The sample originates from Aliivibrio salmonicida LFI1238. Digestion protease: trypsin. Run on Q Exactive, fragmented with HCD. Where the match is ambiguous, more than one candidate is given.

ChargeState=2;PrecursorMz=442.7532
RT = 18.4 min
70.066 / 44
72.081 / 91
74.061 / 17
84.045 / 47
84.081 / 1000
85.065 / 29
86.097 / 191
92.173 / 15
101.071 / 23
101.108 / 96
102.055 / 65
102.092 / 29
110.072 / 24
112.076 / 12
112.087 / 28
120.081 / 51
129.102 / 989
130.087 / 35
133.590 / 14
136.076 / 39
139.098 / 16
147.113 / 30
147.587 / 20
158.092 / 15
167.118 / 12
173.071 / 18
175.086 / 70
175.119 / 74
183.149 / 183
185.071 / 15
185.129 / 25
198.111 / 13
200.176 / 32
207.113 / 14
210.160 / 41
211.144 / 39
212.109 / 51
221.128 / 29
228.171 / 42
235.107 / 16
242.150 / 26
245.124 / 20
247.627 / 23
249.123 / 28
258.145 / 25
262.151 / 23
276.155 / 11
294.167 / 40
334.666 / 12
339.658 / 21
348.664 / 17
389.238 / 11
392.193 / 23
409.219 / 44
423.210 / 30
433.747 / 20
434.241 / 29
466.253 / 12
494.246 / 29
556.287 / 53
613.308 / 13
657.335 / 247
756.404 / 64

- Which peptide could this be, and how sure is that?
  1) KVTFFSR	0.99

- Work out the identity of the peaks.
  84.081 = immonium K-17, 657.335 = y5, 101.108 = a1, 72.081 = immonium V, 175.119 = y1, 756.404 = y6, 556.287 = y4, 120.081 = immonium F, 409.219 = y3, 228.171 = b2, 210.160 = b2-18, 211.144 = b2-17, 200.176 = a2, 434.241 = precursor-17^2+, 112.087 = immonium R-17, 262.151 = y2, 392.193 = y3-17, 433.747 = precursor-18^2+, 245.124 = y2-17, 74.061 = immonium T, 158.092 = y1-17

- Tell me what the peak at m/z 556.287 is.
  That peak, m/z 556.287, is y4: the last 4 residues (FFSR), charge 1+.

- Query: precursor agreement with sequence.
  From the calculated m/z, 442.7531, an error of +0.3 ppm follows.